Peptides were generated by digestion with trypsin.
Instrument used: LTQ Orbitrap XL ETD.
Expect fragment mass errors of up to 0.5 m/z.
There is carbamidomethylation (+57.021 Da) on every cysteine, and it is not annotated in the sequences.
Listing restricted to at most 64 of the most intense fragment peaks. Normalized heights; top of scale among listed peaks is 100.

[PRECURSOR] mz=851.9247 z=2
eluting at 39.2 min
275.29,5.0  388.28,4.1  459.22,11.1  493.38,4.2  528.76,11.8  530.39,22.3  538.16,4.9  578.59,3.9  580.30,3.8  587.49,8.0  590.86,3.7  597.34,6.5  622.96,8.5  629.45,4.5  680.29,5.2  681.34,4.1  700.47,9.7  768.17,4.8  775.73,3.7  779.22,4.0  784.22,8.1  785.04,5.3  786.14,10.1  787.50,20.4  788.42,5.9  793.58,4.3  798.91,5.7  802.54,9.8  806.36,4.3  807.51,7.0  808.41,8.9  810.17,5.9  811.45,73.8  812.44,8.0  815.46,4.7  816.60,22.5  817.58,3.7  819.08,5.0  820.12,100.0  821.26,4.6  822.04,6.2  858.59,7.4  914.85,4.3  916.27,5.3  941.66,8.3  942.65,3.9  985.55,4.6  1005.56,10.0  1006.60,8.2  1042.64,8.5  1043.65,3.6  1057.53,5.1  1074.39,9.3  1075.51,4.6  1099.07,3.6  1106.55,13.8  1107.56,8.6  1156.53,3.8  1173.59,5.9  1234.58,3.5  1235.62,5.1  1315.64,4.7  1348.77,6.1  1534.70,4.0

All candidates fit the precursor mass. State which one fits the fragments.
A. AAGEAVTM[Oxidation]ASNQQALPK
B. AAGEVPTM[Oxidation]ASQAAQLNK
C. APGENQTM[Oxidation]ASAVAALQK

Answer: C

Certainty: very high
Identified fragments: y2+ at 275.29; y3+ at 388.28; y4+ at 459.22; y5+ at 530.39; b6-NH3+ at 580.30; b6+ at 597.34; y6+ at 629.45; b7-H2O+ at 680.29; y7+ at 700.47; y8+ at 787.50; y8+ isotope at 788.42; y16++ at 816.60; y9+ at 858.59; b9+ at 916.27; b10-H2O+ at 985.55; y10+ at 1005.56; y10+ isotope at 1006.60; b11-NH3+ at 1057.53; b11+ at 1074.39; b11+ isotope at 1075.51; y11+ at 1106.55; y11+ isotope at 1107.56; b12-NH3+ at 1156.53; b12+ at 1173.59; b14+ at 1315.64; y13+ at 1348.77; y15+ at 1534.70